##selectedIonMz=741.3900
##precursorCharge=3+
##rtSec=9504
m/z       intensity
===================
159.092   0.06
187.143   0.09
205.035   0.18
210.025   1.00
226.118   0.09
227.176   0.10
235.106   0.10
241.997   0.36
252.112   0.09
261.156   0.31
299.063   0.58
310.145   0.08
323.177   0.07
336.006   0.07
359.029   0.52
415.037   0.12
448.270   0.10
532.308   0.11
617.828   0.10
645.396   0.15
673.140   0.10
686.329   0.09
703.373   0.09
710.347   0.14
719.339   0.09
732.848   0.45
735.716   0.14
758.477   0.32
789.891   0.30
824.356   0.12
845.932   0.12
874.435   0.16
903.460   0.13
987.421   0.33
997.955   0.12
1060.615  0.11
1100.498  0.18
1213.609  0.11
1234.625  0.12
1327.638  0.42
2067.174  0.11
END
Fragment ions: 261.156 (y2+ +NK) | 532.308 (y5+ +GTL) | 645.396 (y6+ +I) | 758.477 (y7+ +L) | 448.270 (y8++ +H) | 824.356 (b6+) | 987.421 (b7+ +Y) | 1100.498 (b8+ +I) | 1327.638 (b10+ +LN) | 732.848 (b11++ +H) | 845.932 (b13++ +LI) | 874.435 (b14++ +G) | 235.106 (a2+) | 735.716 (parent-NH3+++)
Potential peptides:
  DFFREEYILNHLIGTLNK, 99%
Chemical formula: C103H156N26O29; Theoretical neutral mass: 2221.1532 Da; Bonds covered: 9 of 17; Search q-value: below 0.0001; Source protein: 3-hydroxyisobutyryl-CoA hydrolase, mitochondrial (hach-1, Q19278); Location: 119-136; Organism: Caenorhabditis elegans; Neutral mass: 2221.148 Da; Residues whose order the peaks leave open: D1-E6, L9-N10, T15-L16, N17-K18

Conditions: Organism of origin: Caenorhabditis elegans. Protease for the digest: trypsin. Data were collected on Q Exactive.